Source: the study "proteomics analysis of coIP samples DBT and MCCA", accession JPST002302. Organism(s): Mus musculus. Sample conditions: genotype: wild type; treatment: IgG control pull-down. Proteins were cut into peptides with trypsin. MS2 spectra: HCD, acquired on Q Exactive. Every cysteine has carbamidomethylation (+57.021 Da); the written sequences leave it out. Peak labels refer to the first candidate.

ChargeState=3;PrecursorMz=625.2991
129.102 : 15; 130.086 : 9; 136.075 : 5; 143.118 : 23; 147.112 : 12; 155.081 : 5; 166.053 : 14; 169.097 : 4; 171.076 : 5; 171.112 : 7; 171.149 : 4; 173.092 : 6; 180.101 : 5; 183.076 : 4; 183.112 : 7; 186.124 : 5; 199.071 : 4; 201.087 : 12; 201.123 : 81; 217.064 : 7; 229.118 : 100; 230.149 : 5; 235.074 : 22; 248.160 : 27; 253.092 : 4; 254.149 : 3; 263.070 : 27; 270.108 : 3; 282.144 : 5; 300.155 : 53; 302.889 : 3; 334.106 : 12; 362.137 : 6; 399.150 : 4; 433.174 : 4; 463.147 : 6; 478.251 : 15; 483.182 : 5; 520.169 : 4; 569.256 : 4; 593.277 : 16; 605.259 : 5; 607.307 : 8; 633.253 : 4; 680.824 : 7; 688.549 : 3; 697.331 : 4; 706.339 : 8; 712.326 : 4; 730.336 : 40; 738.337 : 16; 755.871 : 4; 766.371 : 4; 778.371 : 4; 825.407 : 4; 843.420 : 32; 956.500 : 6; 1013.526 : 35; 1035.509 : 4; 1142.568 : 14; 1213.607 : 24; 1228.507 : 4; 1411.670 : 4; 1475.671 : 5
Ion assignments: y1-H2O (129.102); y1-NH3 (130.086); AV-CO internal (143.118); y1 (147.112); AV internal (171.112); EA-CO internal (173.092); y3-H2O++ (180.101); EA-H2O internal (183.076); EA internal (201.087); a2 (201.123); b2 (229.118); y2-H2O (230.149); N(+0.98)M(+15.99)-CO internal (235.074); y2 (248.160); HD internal (253.092); N(+0.98)M(+15.99) internal (263.070); b3-H2O (282.144); b3 (300.155); N(+0.98)M(+15.99)A internal (334.106); VN(+0.98)M(+15.99) internal (362.137); AVN(+0.98)M(+15.99) internal (433.174); N(+0.98)M(+15.99)AE internal (463.147); y4 (478.251); HDTE internal (483.182); y5 (593.277); y11++ (607.307); y12++ (680.824); y13-CH4SO++ (706.339); y6-H2O (712.326); y6 (730.336); y13++ (738.337); y7-H2O (825.407); y7 (843.420); y8 (956.500); y9 (1013.526); y10 (1142.568); y11 (1213.607); y13-CH4SO (1411.670); y13 (1475.671)
Best candidate: VEAVN(+0.98)M(+15.99)AEGIIHDTETK - 99%
Modified residues: deamidation on N5 and oxidation on M6
Chemical formula: C78H128N20O31S
Calculated mass: 1872.8775 Da
Mass error: -1.1 ppm
Intensity explained: 86%
Precursor neutral mass: 1872.875 Da
Residues whose order the peaks leave open: V1-E2, T14-E15